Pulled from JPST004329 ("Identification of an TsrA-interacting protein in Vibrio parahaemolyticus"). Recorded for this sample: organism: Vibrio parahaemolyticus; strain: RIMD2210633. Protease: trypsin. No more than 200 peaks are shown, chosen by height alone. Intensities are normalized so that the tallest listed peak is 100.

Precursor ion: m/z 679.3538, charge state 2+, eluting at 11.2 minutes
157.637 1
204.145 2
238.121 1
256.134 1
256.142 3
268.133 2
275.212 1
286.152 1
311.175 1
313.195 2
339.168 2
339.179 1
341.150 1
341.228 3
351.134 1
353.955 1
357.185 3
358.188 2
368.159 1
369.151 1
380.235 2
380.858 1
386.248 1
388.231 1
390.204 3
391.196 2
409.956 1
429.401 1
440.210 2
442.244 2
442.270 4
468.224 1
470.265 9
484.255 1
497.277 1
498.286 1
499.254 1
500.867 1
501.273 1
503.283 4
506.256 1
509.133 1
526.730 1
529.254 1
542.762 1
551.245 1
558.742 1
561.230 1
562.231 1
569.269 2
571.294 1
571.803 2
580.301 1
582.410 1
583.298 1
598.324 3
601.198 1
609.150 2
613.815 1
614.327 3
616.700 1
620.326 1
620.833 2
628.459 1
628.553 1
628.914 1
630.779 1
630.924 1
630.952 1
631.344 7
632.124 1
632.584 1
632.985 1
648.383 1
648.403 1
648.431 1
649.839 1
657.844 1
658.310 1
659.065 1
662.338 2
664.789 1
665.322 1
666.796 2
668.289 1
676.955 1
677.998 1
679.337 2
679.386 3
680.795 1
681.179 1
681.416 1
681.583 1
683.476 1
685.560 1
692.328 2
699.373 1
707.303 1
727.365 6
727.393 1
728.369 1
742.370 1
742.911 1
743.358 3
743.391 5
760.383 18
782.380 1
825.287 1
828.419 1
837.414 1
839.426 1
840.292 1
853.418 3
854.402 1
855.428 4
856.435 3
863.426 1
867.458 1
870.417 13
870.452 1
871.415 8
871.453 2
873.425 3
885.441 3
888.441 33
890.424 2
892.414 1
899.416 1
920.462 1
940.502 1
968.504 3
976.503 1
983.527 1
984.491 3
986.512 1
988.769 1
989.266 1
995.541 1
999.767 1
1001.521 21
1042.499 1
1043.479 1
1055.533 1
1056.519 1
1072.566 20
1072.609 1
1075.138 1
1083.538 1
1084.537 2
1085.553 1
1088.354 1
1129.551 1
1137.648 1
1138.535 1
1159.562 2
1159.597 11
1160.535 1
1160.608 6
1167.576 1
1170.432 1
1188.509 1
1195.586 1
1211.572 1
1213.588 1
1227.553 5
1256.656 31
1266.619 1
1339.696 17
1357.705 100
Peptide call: TPSAIQEQLDAGK - almost certain, 99%
Elemental formula: C57H96N16O22
Monoisotopic mass: 1356.6885 Da
Explained intensity: 67%
Cleavages seen: 11 of 12
Precursor neutral mass: 1356.693 Da
Assignments:
- b(3)-18, 268.133
- b(4)-18, 339.168
- b(4), 357.185
- y(4), 390.204
- a(5), 442.270
- b(5), 470.265
- internal PSAIQ, 497.277
- internal IQEQ, 499.254
- y(9)(2+), 501.273
- y(5), 503.283
- y(11)-18(2+), 571.294
- y(11)(2+), 580.301
- b(6), 598.324
- y(6)-17, 614.327
- y(12)-17(2+), 620.326
- y(12)-17(2+)+i, 620.833
- y(6), 631.344
- a(7), 699.373
- b(7), 727.365
- b(7)+i, 728.369
- y(7)-18, 742.370
- y(7)-17, 743.358
- y(7), 760.383
- b(8)-18, 837.414
- b(8), 855.428
- b(8)+i, 856.435
- y(8)-18, 870.417
- y(8)-18+i, 871.415
- y(8), 888.441
- b(9), 968.504
- y(9)-18, 983.527
- y(9)-17, 984.491
- y(9), 1001.521
- y(10)-17, 1055.533
- y(10), 1072.566
- b(10), 1083.538
- b(10)+i, 1084.537
- y(11), 1159.597
- y(11)+i, 1160.608
- b(12), 1211.572
- y(12), 1256.656
- precursor, 1357.705